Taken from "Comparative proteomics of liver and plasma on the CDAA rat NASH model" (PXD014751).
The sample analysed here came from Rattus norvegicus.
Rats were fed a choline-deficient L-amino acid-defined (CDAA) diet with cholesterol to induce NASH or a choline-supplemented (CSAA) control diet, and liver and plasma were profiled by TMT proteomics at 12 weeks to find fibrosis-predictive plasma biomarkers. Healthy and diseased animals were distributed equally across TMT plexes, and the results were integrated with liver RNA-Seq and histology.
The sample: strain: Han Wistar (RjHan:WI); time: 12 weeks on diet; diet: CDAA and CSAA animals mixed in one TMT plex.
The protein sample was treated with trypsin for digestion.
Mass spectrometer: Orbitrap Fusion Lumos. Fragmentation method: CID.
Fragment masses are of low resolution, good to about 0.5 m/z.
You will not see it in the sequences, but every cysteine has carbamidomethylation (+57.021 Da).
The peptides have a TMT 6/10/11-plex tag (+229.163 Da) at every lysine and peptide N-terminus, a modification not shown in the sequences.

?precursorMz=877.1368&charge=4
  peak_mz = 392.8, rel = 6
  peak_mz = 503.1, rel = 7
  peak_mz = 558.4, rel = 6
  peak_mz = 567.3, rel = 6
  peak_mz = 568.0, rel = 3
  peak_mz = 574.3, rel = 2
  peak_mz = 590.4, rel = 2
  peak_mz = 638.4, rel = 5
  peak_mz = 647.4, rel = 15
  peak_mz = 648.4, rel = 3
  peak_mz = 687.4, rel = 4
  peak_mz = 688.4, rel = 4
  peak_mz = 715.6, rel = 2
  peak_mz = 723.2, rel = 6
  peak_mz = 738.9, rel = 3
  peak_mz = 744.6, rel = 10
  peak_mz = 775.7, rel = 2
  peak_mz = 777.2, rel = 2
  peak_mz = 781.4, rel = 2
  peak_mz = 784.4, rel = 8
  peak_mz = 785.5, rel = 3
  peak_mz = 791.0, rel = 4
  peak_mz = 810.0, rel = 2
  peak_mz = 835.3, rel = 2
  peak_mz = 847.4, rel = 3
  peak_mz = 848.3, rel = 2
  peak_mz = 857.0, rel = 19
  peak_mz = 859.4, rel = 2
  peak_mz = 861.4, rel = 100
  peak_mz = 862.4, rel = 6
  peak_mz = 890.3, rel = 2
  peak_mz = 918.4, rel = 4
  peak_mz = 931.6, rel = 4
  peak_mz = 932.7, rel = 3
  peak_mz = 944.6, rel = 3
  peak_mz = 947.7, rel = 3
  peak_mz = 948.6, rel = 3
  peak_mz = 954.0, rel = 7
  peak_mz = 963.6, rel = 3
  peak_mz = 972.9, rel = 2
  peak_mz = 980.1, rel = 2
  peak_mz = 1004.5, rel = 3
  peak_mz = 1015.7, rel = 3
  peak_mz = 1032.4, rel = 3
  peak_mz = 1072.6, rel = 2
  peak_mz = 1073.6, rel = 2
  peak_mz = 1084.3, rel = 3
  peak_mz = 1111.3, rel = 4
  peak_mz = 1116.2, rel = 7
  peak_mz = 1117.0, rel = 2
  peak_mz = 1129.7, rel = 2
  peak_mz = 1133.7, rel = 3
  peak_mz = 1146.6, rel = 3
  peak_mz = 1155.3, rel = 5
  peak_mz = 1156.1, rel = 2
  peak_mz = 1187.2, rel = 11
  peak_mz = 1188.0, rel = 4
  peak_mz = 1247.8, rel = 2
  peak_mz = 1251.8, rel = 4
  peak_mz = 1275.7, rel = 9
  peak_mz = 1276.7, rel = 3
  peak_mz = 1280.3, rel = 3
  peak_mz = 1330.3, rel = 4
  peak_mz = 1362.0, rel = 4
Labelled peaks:
590.4,y6
647.4,y7 +G
784.4,y8 +H
1004.5,y10 +GY
1133.7,y11 +E
810.0,y16^2
744.6,y21^3
574.3,b3 +LCA
687.4,b4 +L
847.4,b5 +C
918.4,b6 +A
1032.4,b8 +GG
1146.6,b9 +N
1275.7,b10 +E
944.6,b15^2
980.1,b16^2 +A
1187.2,b20^2
648.4,y7+i
785.5,y8+i
1276.7,b10+i
Candidate: LCALCAGGNEPAHM(+15.99)CAANNDEGYHGSSGALR, confident, 99%
PTMs: oxidation on M14 | Molecular formula: C138[13C]4H222N45[15N]O50S4 | Monoisotopic mass: 3504.5230 Da | Share of listed intensity explained: 26% | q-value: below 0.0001 | Precursor neutral mass: 3504.518 Da